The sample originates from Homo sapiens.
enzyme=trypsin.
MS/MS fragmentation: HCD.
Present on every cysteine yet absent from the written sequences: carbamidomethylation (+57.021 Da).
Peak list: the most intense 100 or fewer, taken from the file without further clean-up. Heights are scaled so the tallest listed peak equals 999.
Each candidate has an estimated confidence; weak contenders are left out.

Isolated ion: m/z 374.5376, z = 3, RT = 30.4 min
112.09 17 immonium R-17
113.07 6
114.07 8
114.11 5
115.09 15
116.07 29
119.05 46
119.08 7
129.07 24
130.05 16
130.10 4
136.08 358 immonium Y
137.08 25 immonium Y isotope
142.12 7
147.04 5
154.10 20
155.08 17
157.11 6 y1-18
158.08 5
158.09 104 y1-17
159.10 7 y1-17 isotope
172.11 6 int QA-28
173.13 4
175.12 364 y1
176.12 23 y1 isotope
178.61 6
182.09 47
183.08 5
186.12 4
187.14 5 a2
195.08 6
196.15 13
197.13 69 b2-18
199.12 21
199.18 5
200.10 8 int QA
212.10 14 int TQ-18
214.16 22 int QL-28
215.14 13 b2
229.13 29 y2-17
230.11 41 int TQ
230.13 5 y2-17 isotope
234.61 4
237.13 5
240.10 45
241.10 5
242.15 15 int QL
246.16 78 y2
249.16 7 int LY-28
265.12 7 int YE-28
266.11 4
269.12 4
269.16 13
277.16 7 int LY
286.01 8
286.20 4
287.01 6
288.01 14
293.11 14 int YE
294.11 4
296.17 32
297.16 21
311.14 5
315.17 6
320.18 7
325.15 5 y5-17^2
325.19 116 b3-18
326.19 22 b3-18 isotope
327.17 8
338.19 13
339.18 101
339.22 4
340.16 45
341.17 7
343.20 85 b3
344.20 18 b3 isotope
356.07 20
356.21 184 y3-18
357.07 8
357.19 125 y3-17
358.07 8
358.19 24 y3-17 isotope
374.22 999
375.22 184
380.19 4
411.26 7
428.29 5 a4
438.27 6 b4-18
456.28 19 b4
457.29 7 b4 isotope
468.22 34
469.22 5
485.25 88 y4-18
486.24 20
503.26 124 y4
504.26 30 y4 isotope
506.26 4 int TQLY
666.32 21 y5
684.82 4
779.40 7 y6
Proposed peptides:
#1 LTQLYEQAR [very strong, 99%]
Mods: none; Precursor mass error: +2.9 ppm; Explained intensity: 52%; Cleavages seen: 6 of 8; Residues the ladder does not order: L1-T2, E6-Q7